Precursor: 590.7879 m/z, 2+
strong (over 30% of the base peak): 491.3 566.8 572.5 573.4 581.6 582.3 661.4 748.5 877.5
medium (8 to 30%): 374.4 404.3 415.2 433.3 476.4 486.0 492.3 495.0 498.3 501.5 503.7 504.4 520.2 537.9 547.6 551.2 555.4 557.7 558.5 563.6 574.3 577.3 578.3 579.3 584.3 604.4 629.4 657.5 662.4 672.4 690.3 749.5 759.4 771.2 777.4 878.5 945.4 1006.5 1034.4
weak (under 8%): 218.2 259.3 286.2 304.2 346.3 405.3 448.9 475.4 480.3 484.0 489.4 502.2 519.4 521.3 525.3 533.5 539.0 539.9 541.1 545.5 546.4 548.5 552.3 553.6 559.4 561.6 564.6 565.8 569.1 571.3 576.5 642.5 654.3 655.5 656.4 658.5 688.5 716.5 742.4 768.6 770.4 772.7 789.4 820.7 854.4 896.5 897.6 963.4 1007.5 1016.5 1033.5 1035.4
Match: SSEESGLSSVAK
Probability correct: 99%
Modifications: none | Molecular formula: C47H81N13O22 | Monoisotopic mass: 1179.5619 Da | Cleavages seen: 10 of 11 | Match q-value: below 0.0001 | Measured neutral mass: 1179.561 Da | Order taken from the database: S9-V10
Fragment ions: y(2) = 218.2, b(3)-18 = 286.2, b(3) = 304.2, y(4) = 404.3, b(4)-18 = 415.2, b(4) = 433.3, y(5) = 491.3, y(5)+i = 492.3, b(5)-18 = 502.2, b(5) = 520.2, b(5)+i = 521.3, y(11)^2 = 547.6, b(6) = 577.3, precursor-18^2 = 581.6, y(6) = 604.4, y(7) = 661.4, y(7)+i = 662.4, b(7)-18 = 672.4, b(7) = 690.3, y(8) = 748.5, y(8)+i = 749.5, b(8)-18 = 759.4, b(8) = 777.4, y(9) = 877.5, y(9)+i = 878.5, b(10)-18 = 945.4, b(10) = 963.4, y(10) = 1006.5, y(10)+i = 1007.5, b(11)-18 = 1016.5, b(11) = 1034.4, b(11)+i = 1035.4

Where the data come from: The analysed material came from Magallana gigas. Recorded for this sample: material: gill mitochondria; extract: phosphoprotein-enriched mitochondrial proteins. Digestion: trypsin. Fragment tolerance: 0.5 m/z.